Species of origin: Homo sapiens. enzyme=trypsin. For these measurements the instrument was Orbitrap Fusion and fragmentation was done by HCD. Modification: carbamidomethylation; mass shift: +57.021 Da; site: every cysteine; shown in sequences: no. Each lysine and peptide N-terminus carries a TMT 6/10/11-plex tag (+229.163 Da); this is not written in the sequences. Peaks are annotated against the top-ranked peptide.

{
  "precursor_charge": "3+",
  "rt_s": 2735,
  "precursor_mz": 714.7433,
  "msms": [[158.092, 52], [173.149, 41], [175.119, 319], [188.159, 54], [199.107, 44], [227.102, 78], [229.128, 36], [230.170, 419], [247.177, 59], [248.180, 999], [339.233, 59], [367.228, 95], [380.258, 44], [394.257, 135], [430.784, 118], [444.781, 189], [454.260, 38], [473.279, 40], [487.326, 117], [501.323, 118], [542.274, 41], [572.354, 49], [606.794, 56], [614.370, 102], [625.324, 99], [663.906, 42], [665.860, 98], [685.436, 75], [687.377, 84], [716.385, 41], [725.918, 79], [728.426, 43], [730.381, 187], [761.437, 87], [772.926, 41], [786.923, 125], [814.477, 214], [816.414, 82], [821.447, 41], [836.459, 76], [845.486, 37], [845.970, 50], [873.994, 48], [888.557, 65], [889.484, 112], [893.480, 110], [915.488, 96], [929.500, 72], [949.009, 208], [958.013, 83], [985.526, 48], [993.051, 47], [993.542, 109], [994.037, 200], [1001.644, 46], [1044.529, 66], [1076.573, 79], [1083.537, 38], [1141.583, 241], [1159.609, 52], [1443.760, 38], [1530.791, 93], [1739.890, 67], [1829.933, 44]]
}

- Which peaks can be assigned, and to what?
  175.119 y1, 687.377 y6, 816.414 y7, 915.488 y8, 1044.529 y9, 1141.583 y10, 394.257 b3^2, 888.557 b4, 444.781 b4^2, 1001.644 b5, 501.323 b5^2, 614.370 b7^2, 663.906 b8^2, 728.426 b9^2, 158.092 y1-NH3, 230.170 tag ion

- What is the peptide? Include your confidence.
  KAETLPEVEAELAQR
Probability correct: 99%

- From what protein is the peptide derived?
  Liprin-alpha-4 (PPFIA4, O75335), residues 360 to 374; the same sequence is also encoded elsewhere (other genes: 2).

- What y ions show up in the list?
  y1, y6, y7, y8, y9 and y10.